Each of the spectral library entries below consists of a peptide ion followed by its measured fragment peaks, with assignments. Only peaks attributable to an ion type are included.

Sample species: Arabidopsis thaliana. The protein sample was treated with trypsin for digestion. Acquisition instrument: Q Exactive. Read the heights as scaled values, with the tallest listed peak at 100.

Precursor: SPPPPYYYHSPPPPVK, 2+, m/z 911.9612
147.112	2	y1+
157.097	20	a2+
185.092	12	b2+
195.112	3	int PP
264.133	7	b3-H2O+
282.144	9	b3+
343.237	2	y3+
379.195	2	b4+
440.285	8	y4+
488.286	2	int PPPPV
537.337	6	y5+
551.754	3	b9++
634.389	23	y6+
722.868	4	y12++
771.390	46	y13++
810.907	3	y14-H2O++
819.917	100	y14++
858.481	3	y8+
868.439	20	y15++
947.429	1	b8-H2O+
1021.543	3	y9+
1102.497	5	b9+
1347.660	2	y11+
1444.721	17	y12+
1541.778	33	y13+
1638.828	41	y14+
Posterior probability: 0.99